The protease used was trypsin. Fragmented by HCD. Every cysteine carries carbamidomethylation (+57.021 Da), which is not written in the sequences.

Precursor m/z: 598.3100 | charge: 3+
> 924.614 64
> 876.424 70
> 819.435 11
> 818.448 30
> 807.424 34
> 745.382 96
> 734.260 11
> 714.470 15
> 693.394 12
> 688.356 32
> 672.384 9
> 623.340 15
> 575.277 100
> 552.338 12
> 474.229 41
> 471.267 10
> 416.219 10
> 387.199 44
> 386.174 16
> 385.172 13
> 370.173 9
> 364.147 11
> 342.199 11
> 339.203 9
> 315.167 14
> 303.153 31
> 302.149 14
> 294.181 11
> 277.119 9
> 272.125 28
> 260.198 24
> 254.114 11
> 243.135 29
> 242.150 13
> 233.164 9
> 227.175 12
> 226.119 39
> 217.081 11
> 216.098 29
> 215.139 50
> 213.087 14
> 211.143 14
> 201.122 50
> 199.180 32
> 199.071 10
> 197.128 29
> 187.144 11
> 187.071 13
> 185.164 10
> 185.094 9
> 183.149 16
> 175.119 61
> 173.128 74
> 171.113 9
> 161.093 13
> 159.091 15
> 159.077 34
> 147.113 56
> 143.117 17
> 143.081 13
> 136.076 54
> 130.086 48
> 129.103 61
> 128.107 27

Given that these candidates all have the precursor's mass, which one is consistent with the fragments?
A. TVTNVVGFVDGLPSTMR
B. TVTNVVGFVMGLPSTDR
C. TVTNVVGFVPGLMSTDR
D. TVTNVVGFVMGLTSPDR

D
Totals of matched b and y ions: 5 for A, 8 for B, 5 for C and 10 for D.

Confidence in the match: 99%
Matched peaks: a2 (173.128); y1 (175.119); b2 (201.122); int(VTN) (315.167); y3-NH3 (370.173); y3 (387.199); b4 (416.219); y4 (474.229); y5 (575.277); y6 (688.356); y7 (745.382); b8 (818.448); y8 (876.424)